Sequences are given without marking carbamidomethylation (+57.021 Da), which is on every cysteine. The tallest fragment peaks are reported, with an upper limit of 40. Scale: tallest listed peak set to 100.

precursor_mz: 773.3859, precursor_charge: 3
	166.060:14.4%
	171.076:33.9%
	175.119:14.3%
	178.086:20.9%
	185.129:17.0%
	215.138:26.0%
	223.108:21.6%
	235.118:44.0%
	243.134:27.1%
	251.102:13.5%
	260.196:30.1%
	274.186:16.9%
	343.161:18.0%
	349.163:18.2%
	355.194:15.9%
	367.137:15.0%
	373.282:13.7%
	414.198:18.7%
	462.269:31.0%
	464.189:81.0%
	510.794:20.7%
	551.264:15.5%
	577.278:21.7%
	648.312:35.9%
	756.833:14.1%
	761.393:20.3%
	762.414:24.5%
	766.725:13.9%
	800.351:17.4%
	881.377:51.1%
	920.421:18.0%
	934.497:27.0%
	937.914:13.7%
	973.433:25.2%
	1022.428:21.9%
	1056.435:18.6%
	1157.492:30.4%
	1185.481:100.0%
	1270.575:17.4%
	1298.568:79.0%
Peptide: YSQYNERDEIPHNDIALLK
How sure: 99%
Modified residues: none; Backbone bonds with an ion: 9 of 18; Precursor neutral mass: 2317.136 Da
Interpreted peaks:
- b(9), 1185.481
- internal-PHND, 464.189
- b(10), 1298.568
- b(14)(2+), 881.377
- internal-PHNDIA, 648.312
- y(8)(2+), 462.269
- y(2), 260.196
- b(16)(2+), 973.433
- a(2), 223.108
- y(9)(2+), 510.794
- internal-NDIA, 414.198
- b(8), 1056.435
- internal-PHN, 349.163
- internal-NDI, 343.161
- a(10), 1270.575
- internal-HND, 367.137
- y(3), 373.282
- b(15)(2+), 937.914
- b(2), 251.102

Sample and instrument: Sample organism: Rattus rattus. Cleavage enzyme: trypsin. Data were collected on Q Exactive HF.